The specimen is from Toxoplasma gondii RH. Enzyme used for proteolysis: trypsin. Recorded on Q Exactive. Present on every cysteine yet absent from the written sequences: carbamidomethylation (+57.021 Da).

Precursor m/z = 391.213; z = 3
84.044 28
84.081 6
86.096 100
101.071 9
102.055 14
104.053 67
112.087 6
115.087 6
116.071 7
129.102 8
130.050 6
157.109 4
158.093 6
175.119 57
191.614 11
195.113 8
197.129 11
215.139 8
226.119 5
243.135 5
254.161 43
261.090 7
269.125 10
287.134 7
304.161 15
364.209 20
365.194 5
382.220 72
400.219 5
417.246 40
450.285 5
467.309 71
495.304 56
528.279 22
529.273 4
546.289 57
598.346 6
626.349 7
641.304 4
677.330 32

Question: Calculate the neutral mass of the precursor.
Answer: That works out to 1170.617 Da: (m/z − 1.00728) × 3.

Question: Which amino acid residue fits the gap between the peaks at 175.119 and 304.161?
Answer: The gap amounts to 129.042; the matching residue is glutamate (E) at residue mass 129.043.

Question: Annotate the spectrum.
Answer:
175.119,y(1)
304.161,y(2)
417.246,y(3)
546.289,y(4)
677.330,y(5)
254.161,b(2)
382.220,b(3)
191.614,b(3)++
495.304,b(4)
626.349,b(5)
157.109,y(1)-H2O
158.093,y(1)-NH3
287.134,y(2)-NH3
400.219,y(3)-NH3
528.279,y(4)-H2O
364.209,b(3)-H2O
365.194,b(3)-NH3
467.309,a(4)
598.346,a(5)
215.139,internal EL-CO
226.119,internal PQ
243.135,internal EL
261.090,internal ME
84.044,immonium E-H2O
86.096,immonium L/I
101.071,immonium Q
102.055,immonium E
104.053,immonium M
112.087,immonium R-NH3

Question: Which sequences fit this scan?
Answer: RPQIMELER
Match confidence: almost certain

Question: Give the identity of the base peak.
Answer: At m/z 86.096 the ion is immonium L/I, which denotes the immonium ion of leucine or isoleucine.

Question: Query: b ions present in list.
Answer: b2, b3, b4 and b5.

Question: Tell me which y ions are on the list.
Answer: y1, y2, y3, y4 and y5.